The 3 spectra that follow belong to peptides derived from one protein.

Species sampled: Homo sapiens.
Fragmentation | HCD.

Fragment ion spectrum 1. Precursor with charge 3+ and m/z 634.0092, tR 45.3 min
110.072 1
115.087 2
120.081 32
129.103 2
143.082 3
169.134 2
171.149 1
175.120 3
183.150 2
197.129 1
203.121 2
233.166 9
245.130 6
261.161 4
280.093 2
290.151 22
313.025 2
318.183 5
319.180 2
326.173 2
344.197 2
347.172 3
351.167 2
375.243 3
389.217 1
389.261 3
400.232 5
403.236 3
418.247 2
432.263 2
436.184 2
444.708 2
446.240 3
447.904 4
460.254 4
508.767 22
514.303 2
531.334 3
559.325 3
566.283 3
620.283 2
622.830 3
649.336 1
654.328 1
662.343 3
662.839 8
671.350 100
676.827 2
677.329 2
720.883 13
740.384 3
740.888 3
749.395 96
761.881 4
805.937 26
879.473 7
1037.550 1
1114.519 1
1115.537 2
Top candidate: AAFIGVPLDTGTSNRPGAR
Estimated probability: 99%
Not ruled out: nothing close
Peak labels: 175.120 y(1), 400.232 y(4), 508.767 y(10)++, 566.283 y(11)++, 671.350 y(13)++, 720.883 y(14)++, 749.395 y(15)++, 805.937 y(16)++, 879.473 y(17)++, 143.082 b(2), 290.151 b(3), 403.236 b(4), 460.254 b(5), 559.325 b(6), 740.384 y(7)-NH3, 1114.519 y(11)-NH3, 662.343 y(13)-H2O++, 662.839 y(13)-NH3++, 740.888 y(15)-NH3++, 115.087 a(2), 375.243 a(4), 432.263 a(5), 531.334 a(6), 169.134 internal-VP-CO, 197.129 internal-VP, 233.166 internal-FI-CO, 261.161 internal-FI, 318.183 internal-FIG, 326.173 internal-PLD, 389.217 internal-AFIG, 120.081 imm(F)

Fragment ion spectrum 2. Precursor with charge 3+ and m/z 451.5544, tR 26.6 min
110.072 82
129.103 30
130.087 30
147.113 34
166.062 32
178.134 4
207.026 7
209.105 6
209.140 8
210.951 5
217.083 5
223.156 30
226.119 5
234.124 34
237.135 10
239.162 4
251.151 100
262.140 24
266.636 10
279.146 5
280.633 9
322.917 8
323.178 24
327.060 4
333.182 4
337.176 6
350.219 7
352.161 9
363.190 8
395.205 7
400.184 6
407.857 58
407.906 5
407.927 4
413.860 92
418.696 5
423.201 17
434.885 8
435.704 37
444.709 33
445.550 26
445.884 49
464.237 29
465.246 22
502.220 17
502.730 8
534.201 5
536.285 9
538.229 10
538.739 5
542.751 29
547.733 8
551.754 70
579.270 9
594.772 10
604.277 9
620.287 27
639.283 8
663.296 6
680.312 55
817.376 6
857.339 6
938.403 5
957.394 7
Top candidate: LHVDAHTDTTDK
Estimated probability: 99%
Not ruled out: nothing close
Peak labels: 147.113 y(1), 262.140 y(2), 363.190 y(3), 464.237 y(4), 579.270 y(5), 680.312 y(6), 817.376 y(7), 444.709 y(8)++, 502.220 y(9)++, 551.754 y(10)++, 620.287 y(11)++, 413.860 y(11)+++, 251.151 b(2), 350.219 b(3), 465.246 b(4), 536.285 b(5), 337.176 b(6)++, 129.103 y(1)-H2O, 130.087 y(1)-NH3, 400.184 y(7)-H2O++, 435.704 y(8)-H2O++, 542.751 y(10)-H2O++, 594.772 b(11)-H2O++, 223.156 a(2), 445.550 precursor-H2O+++, 445.884 precursor-NH3+++, 209.105 internal-AH, 209.140 internal-HV-CO, 217.083 internal-TD, 237.135 internal-HV, 352.161 internal-HVD, 423.201 internal-HVDA, 110.072 imm(H)

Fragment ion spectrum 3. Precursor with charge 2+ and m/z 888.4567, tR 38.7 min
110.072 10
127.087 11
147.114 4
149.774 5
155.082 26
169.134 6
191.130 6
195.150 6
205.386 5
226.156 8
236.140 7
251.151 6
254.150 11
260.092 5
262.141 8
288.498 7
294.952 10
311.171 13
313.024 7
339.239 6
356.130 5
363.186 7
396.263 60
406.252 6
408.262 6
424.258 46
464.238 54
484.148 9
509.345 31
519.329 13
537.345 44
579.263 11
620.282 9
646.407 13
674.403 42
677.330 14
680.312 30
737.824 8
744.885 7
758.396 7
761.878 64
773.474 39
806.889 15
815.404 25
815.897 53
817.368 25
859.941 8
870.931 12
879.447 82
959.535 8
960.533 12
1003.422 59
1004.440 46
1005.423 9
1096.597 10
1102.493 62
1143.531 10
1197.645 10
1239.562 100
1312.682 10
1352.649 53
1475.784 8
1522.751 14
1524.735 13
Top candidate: GPVGLLHVDAHTDTTDK
Estimated probability: 99%
Not ruled out: nothing close
Peak labels: 147.114 y(1), 262.141 y(2), 363.186 y(3), 464.238 y(4), 579.263 y(5), 680.312 y(6), 817.368 y(7), 1003.422 y(9), 1102.493 y(10), 1239.562 y(11), 620.282 y(11)++, 1352.649 y(12), 1522.751 y(14), 761.878 y(14)++, 859.941 y(16)++, 155.082 b(2), 254.150 b(3), 311.171 b(4), 424.258 b(5), 537.345 b(6), 674.403 b(7), 773.474 b(8), 959.535 b(10), 1096.597 b(11), 1197.645 b(12), 1312.682 b(13), 815.404 b(16)++, 236.140 b(3)-H2O, 406.252 b(5)-H2O, 519.329 b(6)-H2O, 127.087 a(2), 226.156 a(3), 396.263 a(5), 509.345 a(6), 646.407 a(7), 879.447 precursor-H2O++, 251.151 internal-LH, 110.072 imm(H)

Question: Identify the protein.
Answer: Guanidino acid hydrolase, mitochondrial (AGMAT, Q9BSE5).

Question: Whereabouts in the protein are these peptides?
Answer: AAFIGVPLDTGTSNRPGAR (73-91), GPVGLLHVDAHTDTTDK (177-193), LHVDAHTDTTDK (182-193).

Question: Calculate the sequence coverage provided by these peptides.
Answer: 10% coverage, from 36 of 352 residues.